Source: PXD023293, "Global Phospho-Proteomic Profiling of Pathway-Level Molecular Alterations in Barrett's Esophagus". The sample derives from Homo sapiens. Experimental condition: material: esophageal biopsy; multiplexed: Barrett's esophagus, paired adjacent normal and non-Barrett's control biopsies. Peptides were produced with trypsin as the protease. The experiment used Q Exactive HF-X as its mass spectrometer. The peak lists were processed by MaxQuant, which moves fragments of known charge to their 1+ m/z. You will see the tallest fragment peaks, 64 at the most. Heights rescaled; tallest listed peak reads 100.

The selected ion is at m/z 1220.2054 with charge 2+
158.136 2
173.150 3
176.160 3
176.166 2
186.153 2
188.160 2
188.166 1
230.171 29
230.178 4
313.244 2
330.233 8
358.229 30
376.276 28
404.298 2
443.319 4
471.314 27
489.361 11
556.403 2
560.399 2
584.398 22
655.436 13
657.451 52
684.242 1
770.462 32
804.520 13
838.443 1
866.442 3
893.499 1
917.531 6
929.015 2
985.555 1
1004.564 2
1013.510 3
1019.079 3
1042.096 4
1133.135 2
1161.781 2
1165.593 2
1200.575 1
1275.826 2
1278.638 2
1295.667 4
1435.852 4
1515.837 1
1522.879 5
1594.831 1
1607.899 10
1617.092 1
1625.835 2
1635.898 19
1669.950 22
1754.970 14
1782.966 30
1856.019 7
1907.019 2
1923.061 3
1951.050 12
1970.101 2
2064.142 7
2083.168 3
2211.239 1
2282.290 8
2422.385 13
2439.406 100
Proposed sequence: (tmt)-QLLADFSC(cam)NK(tmt)FPAIK(tmt) [confident]
Bonds covered: 14 of 14
Species: Homo sapiens
Neutral mass: 2438.396 Da
Order taken from the database: none
Fragment matches:
- 376.276: y1
- 489.361: y2
- 560.399: y3
- 657.451: y4
- 804.520: y5
- 1161.781: y6
- 1275.826: y7
- 1435.852: y8
- 1522.879: y9
- 1669.950: y10
- 1856.019: y12
- 358.229: b1
- 471.314: b2
- 584.398: b3
- 655.436: b4
- 770.462: b5
- 917.531: b6
- 1004.564: b7
- 1278.638: b9
- 1635.898: b10
- 1782.966: b11
- 1951.050: b13
- 2064.142: b14
- 330.233: a1
- 443.319: a2
- 556.403: a3
- 1607.899: a10
- 1754.970: a11
- 1923.061: a13
- 2439.406: precursor
- 230.171: cleaved tag